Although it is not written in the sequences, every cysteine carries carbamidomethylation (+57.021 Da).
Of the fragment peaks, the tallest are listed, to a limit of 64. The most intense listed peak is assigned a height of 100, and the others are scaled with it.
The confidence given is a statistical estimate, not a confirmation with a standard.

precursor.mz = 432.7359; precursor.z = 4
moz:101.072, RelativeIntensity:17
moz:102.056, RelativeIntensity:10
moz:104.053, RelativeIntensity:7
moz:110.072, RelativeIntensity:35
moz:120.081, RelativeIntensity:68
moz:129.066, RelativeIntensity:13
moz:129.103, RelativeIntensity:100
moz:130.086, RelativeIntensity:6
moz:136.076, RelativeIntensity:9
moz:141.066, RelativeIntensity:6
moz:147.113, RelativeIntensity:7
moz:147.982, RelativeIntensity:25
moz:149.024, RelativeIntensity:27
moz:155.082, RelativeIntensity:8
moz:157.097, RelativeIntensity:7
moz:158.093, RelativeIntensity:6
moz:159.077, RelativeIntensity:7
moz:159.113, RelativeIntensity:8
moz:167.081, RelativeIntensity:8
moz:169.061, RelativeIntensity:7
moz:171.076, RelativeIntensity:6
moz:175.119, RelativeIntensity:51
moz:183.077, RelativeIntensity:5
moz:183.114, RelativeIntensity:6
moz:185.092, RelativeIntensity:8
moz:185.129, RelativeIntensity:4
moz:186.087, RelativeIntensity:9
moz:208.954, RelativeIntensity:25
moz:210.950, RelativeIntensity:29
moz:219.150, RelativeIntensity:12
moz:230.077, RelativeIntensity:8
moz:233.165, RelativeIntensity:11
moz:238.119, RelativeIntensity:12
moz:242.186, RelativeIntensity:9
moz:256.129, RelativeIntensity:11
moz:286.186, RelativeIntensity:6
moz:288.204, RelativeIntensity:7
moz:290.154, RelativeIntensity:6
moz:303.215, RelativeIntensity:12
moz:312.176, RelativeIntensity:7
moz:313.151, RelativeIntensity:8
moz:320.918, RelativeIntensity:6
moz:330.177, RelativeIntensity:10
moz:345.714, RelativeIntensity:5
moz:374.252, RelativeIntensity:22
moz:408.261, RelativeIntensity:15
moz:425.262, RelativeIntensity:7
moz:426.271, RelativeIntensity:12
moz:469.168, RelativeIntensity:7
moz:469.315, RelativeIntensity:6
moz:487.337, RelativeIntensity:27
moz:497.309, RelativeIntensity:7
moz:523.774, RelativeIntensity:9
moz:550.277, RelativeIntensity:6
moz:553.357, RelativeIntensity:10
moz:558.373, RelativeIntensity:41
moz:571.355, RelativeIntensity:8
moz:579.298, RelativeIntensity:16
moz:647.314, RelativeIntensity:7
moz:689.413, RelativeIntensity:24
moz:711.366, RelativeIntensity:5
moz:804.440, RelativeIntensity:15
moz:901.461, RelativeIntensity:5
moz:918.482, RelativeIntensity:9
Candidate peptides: {"KLPSAGQGANDMALAKR": "99%"}
Calculated mass: 1726.9148 Da; Share of listed intensity explained: 36%; Source protein: Cytospin-A (SPECC1L, Q69YQ0); Organism: Homo sapiens; Stretches of unproven order: K1-L2, P3-S4, G6-Q7, G8-A9
Marked peaks: 101.072 (immonium Q), 104.053 (immonium M), 158.093 (y(1)-NH3), 175.119 (y(1)), 238.119 (internal-PSA-H2O), 242.186 (b(2)), 256.129 (internal-PSA), 286.186 (y(2)-NH3), 303.215 (y(2)), 313.151 (internal-PSAG), 374.252 (y(3)), 408.261 (b(4)-H2O), 426.271 (b(4)), 469.315 (a(5)), 487.337 (y(4)), 497.309 (b(5)), 523.774 (y(10)^2), 558.373 (y(5)), 689.413 (y(6)), 804.440 (y(7)), 901.461 (y(8)-NH3), 918.482 (y(8))

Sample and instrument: The sample analysed here came from Homo sapiens. Conditions of this sample: strain: primary human umbilical vein endothelial cells (HUVEC); material: cells; extract: nuclear protein fraction; treatment: untreated control; method: Q Exactive, data-dependent label-free. Proteolysis was carried out with trypsin. Method used for fragmentation: HCD.